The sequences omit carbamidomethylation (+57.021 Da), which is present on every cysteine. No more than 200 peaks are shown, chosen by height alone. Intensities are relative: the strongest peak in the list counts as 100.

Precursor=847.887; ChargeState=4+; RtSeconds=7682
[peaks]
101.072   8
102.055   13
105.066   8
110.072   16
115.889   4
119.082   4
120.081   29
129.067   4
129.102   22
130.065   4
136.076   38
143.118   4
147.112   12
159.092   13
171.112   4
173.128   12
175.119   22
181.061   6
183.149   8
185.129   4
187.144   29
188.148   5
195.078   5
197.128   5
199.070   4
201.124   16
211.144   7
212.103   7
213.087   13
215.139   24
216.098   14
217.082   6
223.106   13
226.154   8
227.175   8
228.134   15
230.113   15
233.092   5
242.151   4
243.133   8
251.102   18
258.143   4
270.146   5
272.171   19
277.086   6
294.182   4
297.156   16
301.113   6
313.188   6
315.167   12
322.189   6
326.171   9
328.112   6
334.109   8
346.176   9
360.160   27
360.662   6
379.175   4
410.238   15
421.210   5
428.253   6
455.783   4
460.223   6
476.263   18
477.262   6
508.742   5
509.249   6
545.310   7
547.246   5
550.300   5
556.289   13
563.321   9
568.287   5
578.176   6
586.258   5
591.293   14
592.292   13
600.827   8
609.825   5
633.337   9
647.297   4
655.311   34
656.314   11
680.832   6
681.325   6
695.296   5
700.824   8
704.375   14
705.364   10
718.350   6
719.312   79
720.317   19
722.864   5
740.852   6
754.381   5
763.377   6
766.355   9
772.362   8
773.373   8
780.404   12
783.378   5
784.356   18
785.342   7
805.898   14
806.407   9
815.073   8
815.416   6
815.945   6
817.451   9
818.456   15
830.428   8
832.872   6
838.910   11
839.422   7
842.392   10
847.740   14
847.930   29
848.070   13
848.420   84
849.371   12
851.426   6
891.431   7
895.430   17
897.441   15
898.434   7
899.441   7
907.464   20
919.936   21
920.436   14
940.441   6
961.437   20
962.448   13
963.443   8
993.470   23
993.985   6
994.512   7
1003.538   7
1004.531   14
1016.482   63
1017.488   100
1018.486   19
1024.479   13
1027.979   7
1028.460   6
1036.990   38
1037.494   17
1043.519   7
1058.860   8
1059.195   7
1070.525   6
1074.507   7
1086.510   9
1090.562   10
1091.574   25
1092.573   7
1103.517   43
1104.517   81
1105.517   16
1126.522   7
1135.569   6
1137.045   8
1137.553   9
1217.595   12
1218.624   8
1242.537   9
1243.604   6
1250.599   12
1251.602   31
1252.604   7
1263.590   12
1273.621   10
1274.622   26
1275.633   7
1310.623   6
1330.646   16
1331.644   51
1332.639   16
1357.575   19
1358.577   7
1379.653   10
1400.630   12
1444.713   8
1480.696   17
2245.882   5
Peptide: KTQQFFDEM(ox)ADPDLLEESSSLLEPNEM(ox)GR (strong, 90%)
PTMs: oxidation on M9 and oxidation on M27; Molecular formula: C143H222N36O55S2; Theoretical neutral mass: 3387.5123 Da; Matched intensity: 19%; Bond coverage: 13 of 28; Measured neutral mass: 3387.519 Da; Order taken from the database: K1-F5, P12-D13, L14-S20, L22-E23, P24-E26, M27-G28
Fragment assignments: 719.312 = y6+, 1016.482 = y18++, 120.081 = imm. F, 360.160 = y6++, 175.119 = y1+, 961.437 = y8+, 1357.575 = b11+, 720.317 = y6+ isotope, 784.356 = y7-CH4SO+, 895.430 = b7+, 897.441 = y8-CH4SO+, 1024.479 = b8+, 102.055 = imm. E, 962.448 = y8+ isotope, 780.404 = b6+, 633.337 = b5+, 1242.537 = b10+, 101.072 = imm. Q, 1358.577 = b11+ isotope, 785.342 = b13++, 1074.507 = y9+, 832.872 = b14-H2O++, 763.377 = b6-NH3+, 360.662 = y6++ isotope, 586.258 = b9++, 379.175 = y3+
Probable co-eluting peptide: YSIGGLSPFSEYAFR, 2+, precursor 847.41. Ions: 251.102 = b2+, 322.189 = y2+, 421.210 = b4+, 556.289 = y4+, 772.362 = y6+, 1103.517 = y9+, 1273.621 = y11+, 1330.646 = y12+

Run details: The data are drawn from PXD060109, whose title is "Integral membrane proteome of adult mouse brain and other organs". The sample analysed here came from Mus musculus. Sample conditions: genotype: wild type; material: forebrain; extract: integral membrane fraction (carbonate-extracted); time: adult. Cleaved with trypsin.